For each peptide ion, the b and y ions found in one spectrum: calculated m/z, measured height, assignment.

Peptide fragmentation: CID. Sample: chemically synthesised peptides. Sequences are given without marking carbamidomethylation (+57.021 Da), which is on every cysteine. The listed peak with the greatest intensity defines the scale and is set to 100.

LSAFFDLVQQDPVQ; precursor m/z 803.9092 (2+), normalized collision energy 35
343.198	8	y3
419.229	2	b4
458.225	13	y4
566.297	4	b5
586.283	10	y5
681.324	10	b6
714.342	100	y6
794.408	10	b7
813.410	9	y7
893.477	67	b8
926.494	5	y8
1021.535	12	b9
1041.521	8	y9
1149.594	16	b10
1188.589	4	y10
1264.621	13	b11
1335.658	2	y11
1460.742	16	b13

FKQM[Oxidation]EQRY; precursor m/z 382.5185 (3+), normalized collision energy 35
182.081	10	y1
233.624	1	y3 2+
276.171	15	b2
338.182	12	y2
340.657	11	b5 2+
404.229	7	b3
404.687	3	b6 2+
435.692	29	y6 2+
466.241	26	y3
482.737	30	b7 2+
499.740	100	y7 2+
595.283	12	y4

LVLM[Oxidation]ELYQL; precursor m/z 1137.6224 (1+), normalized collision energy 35
473.279	2	b4
602.322	11	b5
665.350	1	y5
715.406	39	b6
812.386	6	y6
878.469	73	b7
925.470	14	y7
1006.528	100	b8
1024.538	1	y8